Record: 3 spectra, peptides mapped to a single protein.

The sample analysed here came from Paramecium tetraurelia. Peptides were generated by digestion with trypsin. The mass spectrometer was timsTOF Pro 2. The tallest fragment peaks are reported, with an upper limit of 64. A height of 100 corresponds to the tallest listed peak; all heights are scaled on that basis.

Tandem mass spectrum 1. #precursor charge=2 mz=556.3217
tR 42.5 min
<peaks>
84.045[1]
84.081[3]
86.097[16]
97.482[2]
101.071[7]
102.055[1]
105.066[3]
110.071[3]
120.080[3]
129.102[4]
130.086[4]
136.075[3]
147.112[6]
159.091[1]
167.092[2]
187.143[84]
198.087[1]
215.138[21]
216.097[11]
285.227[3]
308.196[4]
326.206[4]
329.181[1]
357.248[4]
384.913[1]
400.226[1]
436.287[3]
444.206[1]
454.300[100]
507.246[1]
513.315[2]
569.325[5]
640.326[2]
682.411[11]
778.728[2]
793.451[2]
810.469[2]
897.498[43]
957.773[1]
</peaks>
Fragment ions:
y1+	147.11
y3+	357.25
y4+	454.30
y5+	569.33
y6+	682.41
y7+	810.47
y8+	897.50
b2+	215.14
y1-H2O+	129.10
y1-NH3+	130.09
y4-H2O+	436.29
b6-H2O+	640.33
a2+	187.14
int SQ-H2O	198.09
int SQ	216.10
int PPI	308.20
int LSQ	329.18
int SQID	444.21
immonium Q-NH3	84.05
immonium K-NH3	84.08
immonium L/I	86.10
immonium Q	101.07
Leading candidate: TLSQIDPPIK
How sure: 99%

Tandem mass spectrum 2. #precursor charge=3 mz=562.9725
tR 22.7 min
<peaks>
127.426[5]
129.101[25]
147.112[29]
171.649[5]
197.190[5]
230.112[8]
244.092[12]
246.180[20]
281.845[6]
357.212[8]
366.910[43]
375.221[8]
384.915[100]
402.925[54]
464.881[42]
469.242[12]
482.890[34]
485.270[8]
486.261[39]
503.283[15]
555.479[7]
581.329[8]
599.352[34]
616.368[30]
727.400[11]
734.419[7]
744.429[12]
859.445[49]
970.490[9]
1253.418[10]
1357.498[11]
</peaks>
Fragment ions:
y1+	147.11
y2+	246.18
y3+	375.22
y4+	503.28
y5+	616.37
y6+	744.43
y7+	859.45
b4+	486.26
b5+	599.35
y1-H2O+	129.10
y3-H2O+	357.21
y4-H2O+	485.27
y6-NH3+	727.40
y8-NH3+	970.49
b4-NH3+	469.24
int QT	230.11
int QD	244.09
Leading candidate: KQTQLTQDQIQEVK
How sure: 99%

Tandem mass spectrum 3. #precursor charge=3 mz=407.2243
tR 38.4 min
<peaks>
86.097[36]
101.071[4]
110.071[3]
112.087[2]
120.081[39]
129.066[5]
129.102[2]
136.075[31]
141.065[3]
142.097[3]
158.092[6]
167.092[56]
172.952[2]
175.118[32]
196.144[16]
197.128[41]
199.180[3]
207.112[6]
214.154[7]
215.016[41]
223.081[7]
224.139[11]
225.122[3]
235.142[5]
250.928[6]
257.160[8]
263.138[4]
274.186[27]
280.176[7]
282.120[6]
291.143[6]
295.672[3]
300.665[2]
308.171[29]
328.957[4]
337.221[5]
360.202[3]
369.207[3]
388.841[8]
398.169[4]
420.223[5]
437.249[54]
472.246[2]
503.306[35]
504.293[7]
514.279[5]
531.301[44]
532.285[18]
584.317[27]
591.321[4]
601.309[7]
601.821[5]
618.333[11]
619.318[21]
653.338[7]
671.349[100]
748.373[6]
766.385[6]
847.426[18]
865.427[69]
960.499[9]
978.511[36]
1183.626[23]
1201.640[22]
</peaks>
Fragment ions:
y1+	175.12
y2+	274.19
y3+	437.25
y4+	584.32
y5+	671.35
y6+	865.43
y7+	978.51
y1-NH3+	158.09
y2-NH3+	257.16
y3-NH3+	420.22
y5-H2O+	653.34
y6-H2O+	847.43
y7-H2O+	960.50
b2-H2O+	224.14
b2-NH3+	225.12
b3-H2O+	337.22
b4-H2O+	531.30
b4-NH3+	532.29
b5-H2O+	618.33
b5-NH3+	619.32
b6-NH3+	766.39
a1+	101.07
a2+	214.15
int YV-CO	235.14
int YV	263.14
int LH(cam)-CO	280.18
int H(cam)S	282.12
int LH(cam)	308.17
int SFY	398.17
immonium L/I	86.10
immonium H	110.07
immonium R-NH3	112.09
immonium F	120.08
immonium Y	136.08
Leading candidate: QLLH(cam)SFYVR
How sure: 90%

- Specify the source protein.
  PiggyBac transposable element-derived protein domain-containing protein (GSPATT00012475001, A0D1N4).

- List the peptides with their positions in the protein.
  KQTQLTQDQIQEVK (698-711), QLLHSFYVR (847-855), TLSQIDPPIK (1020-1029).

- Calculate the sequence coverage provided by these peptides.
  Residue count: 33 covered of 1085 total (3%).